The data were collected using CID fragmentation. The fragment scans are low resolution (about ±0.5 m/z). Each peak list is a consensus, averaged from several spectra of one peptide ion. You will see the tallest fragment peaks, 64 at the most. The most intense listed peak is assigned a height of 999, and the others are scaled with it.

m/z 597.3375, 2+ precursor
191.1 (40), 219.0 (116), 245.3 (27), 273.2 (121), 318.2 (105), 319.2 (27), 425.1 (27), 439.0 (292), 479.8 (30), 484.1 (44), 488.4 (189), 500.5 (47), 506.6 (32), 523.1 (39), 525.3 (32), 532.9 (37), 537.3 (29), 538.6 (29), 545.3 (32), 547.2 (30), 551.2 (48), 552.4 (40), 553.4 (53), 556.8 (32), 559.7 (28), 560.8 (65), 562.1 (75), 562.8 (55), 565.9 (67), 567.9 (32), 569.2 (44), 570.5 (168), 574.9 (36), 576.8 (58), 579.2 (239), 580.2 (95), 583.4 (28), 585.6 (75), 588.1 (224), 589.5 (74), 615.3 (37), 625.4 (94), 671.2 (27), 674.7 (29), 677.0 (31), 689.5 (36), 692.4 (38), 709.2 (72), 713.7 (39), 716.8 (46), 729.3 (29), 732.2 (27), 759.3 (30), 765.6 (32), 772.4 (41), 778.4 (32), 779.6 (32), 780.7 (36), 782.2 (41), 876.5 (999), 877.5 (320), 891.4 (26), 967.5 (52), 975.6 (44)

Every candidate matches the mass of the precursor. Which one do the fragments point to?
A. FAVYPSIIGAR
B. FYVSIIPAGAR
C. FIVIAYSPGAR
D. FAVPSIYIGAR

Final answer: D, FAVPSIYIGAR.

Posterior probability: 99%
Matched peaks: y8 at 876.5, y8 M+1 at 877.5, y8++ at 439.0, y5 at 579.2, prec-H2O++ at 588.1, y9++ at 488.4, b2 at 219.0, b3 at 318.2, y5 M+1 at 580.2, y9 at 975.6, a2 at 191.1, y6 at 692.4, b6 at 615.3, b7 at 778.4, b8 at 891.4